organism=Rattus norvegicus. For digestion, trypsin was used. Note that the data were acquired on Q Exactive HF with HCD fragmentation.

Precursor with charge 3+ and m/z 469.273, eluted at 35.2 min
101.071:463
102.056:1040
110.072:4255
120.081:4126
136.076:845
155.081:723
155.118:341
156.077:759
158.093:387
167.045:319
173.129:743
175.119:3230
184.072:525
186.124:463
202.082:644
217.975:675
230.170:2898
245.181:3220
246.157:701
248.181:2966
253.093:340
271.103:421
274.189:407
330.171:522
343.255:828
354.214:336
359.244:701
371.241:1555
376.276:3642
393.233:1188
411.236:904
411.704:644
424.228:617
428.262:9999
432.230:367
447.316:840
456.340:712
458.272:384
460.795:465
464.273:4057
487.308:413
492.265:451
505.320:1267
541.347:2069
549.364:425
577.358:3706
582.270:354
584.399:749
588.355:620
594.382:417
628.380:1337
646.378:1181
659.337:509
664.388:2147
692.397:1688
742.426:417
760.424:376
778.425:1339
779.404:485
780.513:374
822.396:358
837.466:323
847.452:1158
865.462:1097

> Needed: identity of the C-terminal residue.
The residue is arginine (R).

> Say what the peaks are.
175.119: y1, 274.189: y2, 371.241: y3, 186.124: y3 2+, 428.262: y4, 541.347: y5, 628.380: y6, 742.426: y7, 393.233: b1, 464.273: b2, 577.358: b3, 664.388: b4, 778.425: b5, 865.462: b6, 158.093: y1-NH3, 354.214: y3-NH3, 411.236: y4-NH3, 646.378: b4-H2O, 760.424: b5-H2O, 847.452: b6-H2O, 549.364: a3, 837.466: a6, 155.081: int(GP), 184.072: int(SN-H2O), 202.082: int(SN), 136.076: imm Y, 230.170: cleaved tag

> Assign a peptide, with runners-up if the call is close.
[+229.1629]-YALSNSIGPVR
Probability: 0.99

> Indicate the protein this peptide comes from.
Nidogen 1 (Nid1, F1LM84), residues 650 to 660.

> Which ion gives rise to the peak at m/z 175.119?
m/z 175.119 is due to y1, that is, the last residue (R), charge 1+.

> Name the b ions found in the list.
b1, b2, b3, b4, b5 and b6.